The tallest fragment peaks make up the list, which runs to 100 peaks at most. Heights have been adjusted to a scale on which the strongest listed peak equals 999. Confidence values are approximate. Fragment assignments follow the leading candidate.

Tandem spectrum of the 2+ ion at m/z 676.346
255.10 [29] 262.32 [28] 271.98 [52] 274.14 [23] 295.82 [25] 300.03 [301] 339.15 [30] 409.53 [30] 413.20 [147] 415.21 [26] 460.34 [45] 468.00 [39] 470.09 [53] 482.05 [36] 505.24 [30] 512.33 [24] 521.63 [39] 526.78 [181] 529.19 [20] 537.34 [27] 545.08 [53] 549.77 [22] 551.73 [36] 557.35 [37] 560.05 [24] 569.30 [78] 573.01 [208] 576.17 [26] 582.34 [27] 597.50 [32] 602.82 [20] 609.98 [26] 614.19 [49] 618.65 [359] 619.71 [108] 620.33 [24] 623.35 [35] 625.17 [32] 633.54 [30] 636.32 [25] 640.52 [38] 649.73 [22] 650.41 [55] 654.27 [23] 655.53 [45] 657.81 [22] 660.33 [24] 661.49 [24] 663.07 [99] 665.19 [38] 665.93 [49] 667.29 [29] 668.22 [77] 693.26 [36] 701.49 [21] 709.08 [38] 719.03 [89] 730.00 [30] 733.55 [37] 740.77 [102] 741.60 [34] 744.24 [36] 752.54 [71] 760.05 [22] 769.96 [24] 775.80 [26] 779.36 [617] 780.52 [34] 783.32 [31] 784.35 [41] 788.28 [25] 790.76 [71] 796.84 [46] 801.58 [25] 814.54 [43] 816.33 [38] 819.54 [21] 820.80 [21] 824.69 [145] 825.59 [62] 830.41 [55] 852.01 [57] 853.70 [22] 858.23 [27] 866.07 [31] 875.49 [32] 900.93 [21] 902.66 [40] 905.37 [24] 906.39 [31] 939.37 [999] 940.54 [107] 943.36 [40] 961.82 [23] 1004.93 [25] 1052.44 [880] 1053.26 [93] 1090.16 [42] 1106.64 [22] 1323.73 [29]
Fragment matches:
* 939.37 = y7
* 1052.44 = y8
* 779.36 = y6
* 300.03 = b2
* 526.78 = y8 2+
* 413.20 = b3
* 940.54 = y7 isotope
* 1053.26 = y8 isotope
* 569.30 = y4
* 943.36 = b7
* 780.52 = y6 isotope
* 783.32 = b6
Top candidate: IWIC(cam)PLC(cam)FSR [confident, 99%]
Calculated mass: 1350.6577 Da | Bonds covered: 5 of 9 | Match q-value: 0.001 | From protein: Protein transport protein SEC23 (LOC_Os11g24560, A0A9K3Y8F5) | Position in protein: 87-96 | Taxon: Oryza sativa

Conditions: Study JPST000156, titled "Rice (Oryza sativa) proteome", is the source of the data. Sample origin: Oryza sativa. Sample details: material: undifferentiated cultured cells; extract: tryptic digest; fraction: IEF fraction 5. Digestion was done with trypsin. The measurements were made on LTQ Orbitrap. MS2 resolution: low (0.5 m/z tolerance).